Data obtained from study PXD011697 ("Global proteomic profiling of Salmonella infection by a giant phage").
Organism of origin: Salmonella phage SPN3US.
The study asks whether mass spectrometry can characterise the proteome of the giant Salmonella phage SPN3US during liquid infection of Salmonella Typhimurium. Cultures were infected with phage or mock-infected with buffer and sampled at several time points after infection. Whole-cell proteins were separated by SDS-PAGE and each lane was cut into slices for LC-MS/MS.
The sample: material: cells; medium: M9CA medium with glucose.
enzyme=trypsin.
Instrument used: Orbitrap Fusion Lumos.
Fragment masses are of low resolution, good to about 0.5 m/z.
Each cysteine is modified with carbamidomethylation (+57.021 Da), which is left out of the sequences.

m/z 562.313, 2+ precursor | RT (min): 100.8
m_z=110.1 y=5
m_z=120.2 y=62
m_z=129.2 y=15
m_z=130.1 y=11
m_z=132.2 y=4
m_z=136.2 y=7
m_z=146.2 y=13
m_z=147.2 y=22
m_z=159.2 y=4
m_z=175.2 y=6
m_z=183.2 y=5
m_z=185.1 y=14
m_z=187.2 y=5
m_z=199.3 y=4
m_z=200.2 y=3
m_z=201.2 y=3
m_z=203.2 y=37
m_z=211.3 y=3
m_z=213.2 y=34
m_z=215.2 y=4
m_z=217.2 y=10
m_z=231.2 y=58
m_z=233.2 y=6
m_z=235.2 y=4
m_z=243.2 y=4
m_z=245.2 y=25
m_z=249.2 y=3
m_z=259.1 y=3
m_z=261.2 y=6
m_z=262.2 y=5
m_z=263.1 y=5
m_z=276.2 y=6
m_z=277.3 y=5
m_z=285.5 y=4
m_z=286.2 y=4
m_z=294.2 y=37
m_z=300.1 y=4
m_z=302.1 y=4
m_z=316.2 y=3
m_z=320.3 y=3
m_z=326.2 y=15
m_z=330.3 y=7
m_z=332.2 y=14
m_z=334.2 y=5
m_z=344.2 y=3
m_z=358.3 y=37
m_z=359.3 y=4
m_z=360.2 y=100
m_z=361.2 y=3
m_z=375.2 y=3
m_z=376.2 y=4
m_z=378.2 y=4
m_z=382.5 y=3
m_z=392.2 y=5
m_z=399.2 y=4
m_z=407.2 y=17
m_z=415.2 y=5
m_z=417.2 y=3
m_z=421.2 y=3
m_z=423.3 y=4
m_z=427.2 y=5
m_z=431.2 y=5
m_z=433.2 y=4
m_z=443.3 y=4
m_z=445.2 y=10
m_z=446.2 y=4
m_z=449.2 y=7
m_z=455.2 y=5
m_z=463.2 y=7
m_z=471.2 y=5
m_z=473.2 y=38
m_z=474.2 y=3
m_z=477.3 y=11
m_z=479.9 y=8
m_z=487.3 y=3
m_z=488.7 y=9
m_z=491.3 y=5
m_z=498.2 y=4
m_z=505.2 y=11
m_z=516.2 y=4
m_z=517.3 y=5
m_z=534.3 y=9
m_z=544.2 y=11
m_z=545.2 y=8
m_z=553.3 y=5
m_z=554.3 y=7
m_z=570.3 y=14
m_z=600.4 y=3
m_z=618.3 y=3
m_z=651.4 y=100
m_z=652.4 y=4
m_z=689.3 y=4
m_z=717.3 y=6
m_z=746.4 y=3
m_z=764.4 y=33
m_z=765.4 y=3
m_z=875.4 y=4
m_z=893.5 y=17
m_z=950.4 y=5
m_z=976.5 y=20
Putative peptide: (+26.02)-FGELPFLFK (confidence 85%)
Bonds covered: 8 of 8 | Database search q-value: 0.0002 | Neutral mass: 1122.611 Da
What each peak is:
* 147.2 = y1 +K
* 294.2 = y2 +F
* 407.2 = y3 +L
* 554.3 = y4 +F
* 651.4 = y5 +P
* 326.2 = y5^2
* 764.4 = y6 +L
* 893.5 = y7 +E
* 950.4 = y8 +G
* 231.2 = b2 +(+26.02)-FG
* 360.2 = b3 +E
* 473.2 = b4 +L
* 570.3 = b5 +P
* 717.3 = b6 +F
* 129.2 = y1-H2O
* 455.2 = b4-H2O
* 146.2 = a1
* 203.2 = a2
* 332.2 = a3
* 445.2 = a4
* 120.2 = immonium F
* 361.2 = b3 iso1
* 474.2 = b4 iso1
* 652.4 = y5 iso1
* 765.4 = y6 iso1